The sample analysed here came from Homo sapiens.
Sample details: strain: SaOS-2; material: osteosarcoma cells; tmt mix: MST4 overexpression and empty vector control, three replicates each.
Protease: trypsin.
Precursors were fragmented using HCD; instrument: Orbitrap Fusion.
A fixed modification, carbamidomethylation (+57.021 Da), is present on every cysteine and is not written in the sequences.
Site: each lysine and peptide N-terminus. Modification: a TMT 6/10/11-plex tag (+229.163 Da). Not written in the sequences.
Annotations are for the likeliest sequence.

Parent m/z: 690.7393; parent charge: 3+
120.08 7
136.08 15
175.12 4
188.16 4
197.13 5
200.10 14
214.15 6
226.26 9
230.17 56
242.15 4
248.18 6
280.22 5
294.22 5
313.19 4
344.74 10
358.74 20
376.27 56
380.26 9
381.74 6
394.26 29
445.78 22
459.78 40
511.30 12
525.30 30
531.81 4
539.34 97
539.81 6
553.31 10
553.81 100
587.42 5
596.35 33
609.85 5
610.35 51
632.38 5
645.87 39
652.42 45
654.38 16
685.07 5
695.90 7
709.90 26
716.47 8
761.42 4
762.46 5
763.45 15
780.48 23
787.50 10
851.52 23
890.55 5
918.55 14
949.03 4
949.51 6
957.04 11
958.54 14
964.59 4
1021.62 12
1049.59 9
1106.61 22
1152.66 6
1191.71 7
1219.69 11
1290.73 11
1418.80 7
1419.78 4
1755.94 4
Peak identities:
* 376.27 = y1
* 539.34 = y2
* 652.42 = y3
* 780.48 = y4
* 851.52 = y5
* 1021.62 = y7
* 1152.66 = y8
* 587.42 = b1
* 294.22 = b1++
* 716.47 = b2
* 358.74 = b2++
* 787.50 = b3
* 394.26 = b3++
* 918.55 = b4
* 459.78 = b4++
* 1049.59 = b5
* 525.30 = b5++
* 1106.61 = b6
* 553.81 = b6++
* 1219.69 = b7
* 610.35 = b7++
* 1290.73 = b8
* 645.87 = b8++
* 709.90 = b9++
* 763.45 = y4-NH3
* 890.55 = a4
* 685.07 = p-NH3+++
* 200.10 = internal AQ
* 214.15 = internal QL-CO
* 242.15 = internal QL
* 313.19 = internal LAQ
* 136.08 = imm(Y)
* 230.17 = intact tag
Assignment: KEAMMGLAQLYK (50%) / KEAMMGLAQIYK (50%)
Precursor neutral mass: 2069.196 Da